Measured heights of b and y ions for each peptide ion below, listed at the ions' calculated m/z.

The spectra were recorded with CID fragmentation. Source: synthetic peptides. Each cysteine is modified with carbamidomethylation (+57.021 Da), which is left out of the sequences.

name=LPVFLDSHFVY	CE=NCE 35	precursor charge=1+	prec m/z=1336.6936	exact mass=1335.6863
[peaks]
457.281(0.01) (b4);
565.277(0.02) (y4);
570.365(0.02) (b5);
652.309(0.03) (y5);
685.392(0.06) (b6);
767.336(0.03) (y6);
772.424(0.02) (b7);
880.420(0.02) (y7);
909.483(0.18) (b8);
1027.488(0.09) (y8);
1056.551(0.74) (b9);
1126.557(0.02) (y9);
1155.620(1.00) (b10);
1223.609(0.01) (y10)

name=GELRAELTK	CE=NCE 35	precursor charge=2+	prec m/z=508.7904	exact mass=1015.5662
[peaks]
147.113(0.02) (y1);
187.071(0.01) (b2);
248.160(0.07) (y2);
264.150(0.01) (b5^2+);
300.155(0.01) (b3);
328.672(0.01) (b6^2+);
359.216(0.01) (y6^2+);
361.245(0.10) (y3);
385.214(0.01) (b7^2+);
415.758(1.00) (y7^2+);
435.738(0.03) (b8^2+);
456.257(0.02) (b4);
480.280(0.01) (y8^2+);
490.287(0.04) (y4);
527.294(0.01) (b5);
561.324(0.03) (y5);
656.336(0.22) (b6);
717.425(0.02) (y6);
769.420(0.23) (b7);
830.509(0.01) (y7);
870.468(0.24) (b8)

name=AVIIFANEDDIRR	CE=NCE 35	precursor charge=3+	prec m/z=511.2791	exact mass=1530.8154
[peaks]
166.114(0.01) (y2^2+);
171.113(0.05) (b2);
175.119(0.01) (y1);
222.656(0.01) (y3^2+);
280.169(0.01) (y4^2+);
284.197(0.06) (b3);
331.220(0.01) (y2);
337.683(0.01) (y5^2+);
397.281(0.04) (b4);
402.204(0.01) (y6^2+);
444.304(0.01) (y3);
459.225(0.02) (y7^2+);
494.744(0.05) (y8^2+);
544.349(0.02) (b5);
559.331(0.01) (y4);
568.278(0.17) (y9^2+);
615.386(0.01) (b6);
624.820(0.20) (y10^2+);
674.358(0.01) (y5);
679.359(0.01) (b12^2+);
681.362(1.00) (y11^2+);
729.429(0.01) (b7);
730.896(0.01) (y12^2+);
803.401(0.01) (y6);
858.472(0.01) (b8);
973.499(0.01) (b9);
1088.526(0.01) (b10)

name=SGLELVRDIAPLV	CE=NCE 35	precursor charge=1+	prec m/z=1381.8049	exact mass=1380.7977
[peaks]
387.187(0.01) (b4);
399.260(0.01) (y4);
500.271(0.06) (b5);
512.344(0.03) (y5);
599.340(0.07) (b6);
755.441(0.25) (b7);
783.472(0.09) (y7);
870.468(1.00) (b8);
882.541(0.09) (y8);
983.552(0.25) (b9);
995.625(0.89) (y9);
1054.589(0.43) (b10);
1124.667(0.04) (y10);
1151.642(0.03) (b11);
1237.751(0.16) (y11);
1264.726(0.41) (b12);
1294.773(0.04) (y12)

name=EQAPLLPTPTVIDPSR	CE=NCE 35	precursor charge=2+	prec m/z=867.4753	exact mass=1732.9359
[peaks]
258.108(0.01) (b2);
262.151(0.01) (y2);
329.146(0.01) (b3);
359.204(0.06) (y3);
426.198(0.01) (b4);
474.231(0.04) (y4);
493.269(0.06) (y9^2+);
539.282(0.01) (b5);
541.796(0.01) (y10^2+);
587.315(0.03) (y5);
598.338(0.02) (y11^2+);
652.366(0.27) (b6);
686.383(0.02) (y6);
703.406(0.26) (y13^2+);
738.925(0.15) (y14^2+);
749.419(0.01) (b7);
787.431(0.01) (y7);
802.954(0.01) (y15^2+);
850.467(0.06) (b8);
884.484(0.09) (y8);
985.531(0.02) (y9);
1048.567(0.01) (b10);
1082.584(1.00) (y10);
1147.636(0.01) (b11);
1195.668(0.10) (y11);
1260.720(0.03) (b12);
1308.752(0.01) (y12);
1375.747(0.04) (b13);
1405.805(0.12) (y13);
1472.800(0.01) (b14);
1476.842(0.01) (y14);
1559.832(0.01) (b15);
1604.901(0.01) (y15)

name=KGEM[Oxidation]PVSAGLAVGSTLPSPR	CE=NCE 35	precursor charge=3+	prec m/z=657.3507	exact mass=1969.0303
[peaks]
186.124(0.01) (b2);
272.172(0.03) (y2);
280.131(0.01) (b5^2+);
285.174(0.01) (y5^2+);
315.166(0.01) (b3);
359.204(0.03) (y3);
373.181(0.01) (b7^2+);
379.214(0.01) (y7^2+);
408.700(0.01) (b8^2+);
437.210(0.01) (b9^2+);
456.257(1.00) (y4);
457.259(0.22) (y9^2+);
462.202(0.03) (b4);
492.777(0.02) (y10^2+);
493.752(0.09) (b10^2+);
529.271(0.38) (b11^2+);
549.319(0.01) (y11^2+);
559.254(0.05) (b5);
569.341(0.26) (y5);
578.805(0.55) (b12^2+);
607.316(0.20) (b13^2+);
613.349(0.02) (y13^2+);
650.832(0.01) (b14^2+);
658.323(0.01) (b6);
670.388(0.09) (y6);
701.356(0.23) (b15^2+);
706.399(0.01) (y15^2+);
745.355(0.02) (b7);
754.925(0.01) (y16^2+);
757.898(0.75) (b16^2+);
806.424(0.09) (b17^2+);
814.442(0.26) (y8);
816.392(0.03) (b8);
828.443(0.02) (y17^2+);
849.940(0.12) (b18^2+);
873.413(0.03) (b9);
892.964(0.02) (y18^2+);
898.467(0.01) (b19^2+);
913.510(0.06) (y9);
921.475(0.02) (y19^2+);
984.547(0.01) (y10);
986.498(0.04) (b10);
1057.535(0.06) (b11);
1097.631(0.01) (y11);
1154.653(0.01) (y12);
1156.603(0.01) (b12);
1213.625(0.01) (b13);
1225.690(0.01) (y13);
1300.657(0.01) (b14);
1401.704(0.01) (b15);
1514.788(0.01) (b16)